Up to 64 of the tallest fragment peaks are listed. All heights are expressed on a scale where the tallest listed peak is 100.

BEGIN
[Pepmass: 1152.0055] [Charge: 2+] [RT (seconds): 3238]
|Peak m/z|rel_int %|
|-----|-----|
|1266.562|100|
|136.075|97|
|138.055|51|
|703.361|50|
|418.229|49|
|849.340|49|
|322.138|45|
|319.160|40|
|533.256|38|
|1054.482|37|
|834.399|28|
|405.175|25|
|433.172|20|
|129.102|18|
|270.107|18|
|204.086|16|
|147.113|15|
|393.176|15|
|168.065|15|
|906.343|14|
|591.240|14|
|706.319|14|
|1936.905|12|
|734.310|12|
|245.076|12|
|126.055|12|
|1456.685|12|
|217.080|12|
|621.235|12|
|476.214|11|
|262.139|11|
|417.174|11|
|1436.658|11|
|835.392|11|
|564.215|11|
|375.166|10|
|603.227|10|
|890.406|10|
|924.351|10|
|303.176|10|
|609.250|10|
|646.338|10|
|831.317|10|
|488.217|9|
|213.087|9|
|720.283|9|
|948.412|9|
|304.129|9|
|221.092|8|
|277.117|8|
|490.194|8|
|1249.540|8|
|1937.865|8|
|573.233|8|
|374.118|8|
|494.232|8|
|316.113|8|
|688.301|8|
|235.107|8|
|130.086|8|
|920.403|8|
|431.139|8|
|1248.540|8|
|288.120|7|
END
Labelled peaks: y1 +K (147.113), y2 +D (262.139), y3 +G (319.160), y4 +V (418.229), y5 +D (533.256), y6 +L (646.338), y7 +G (703.361), y8 +M (834.399), y10 +GY (1054.482), y12 +PD (1266.562), y14 +GI (1436.658), b3 +TGY (322.138), b4 +A (393.176), b6 +TD (609.250), b9 +EEG (924.351), y1-H2O (129.102), y1-NH3 (130.086), b3-H2O (304.129), b4-H2O (375.166), b5-H2O (476.214), b6-H2O (591.240), b7-H2O (720.283), b9-H2O (906.343), internal-PD (213.087), internal-TD (217.080), internal-GY (221.092), internal-YA (235.107), internal-DE (245.076), internal-PDG (270.107), internal-ATD (288.120), internal-EEG (316.113), internal-DEE (374.118), internal-DEEG (431.139), internal-PDGY (433.172), internal-PDGYM (564.215), internal-PDGYMG (621.235), Imm-Y (136.075)
Best match: TGYATDEEGIPDGYMGLDVGDK
Confidence: 99%
Precursor error: +0.7 ppm
Backbone bonds with an ion: 15 of 21

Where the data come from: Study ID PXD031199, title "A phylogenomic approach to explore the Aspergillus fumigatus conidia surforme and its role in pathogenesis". Sample conditions: material: conidial surface peptides (trypsin shaving); medium: potato dextrose agar. Protein cleavage by trypsin. The peptides were measured on Q Exactive HF.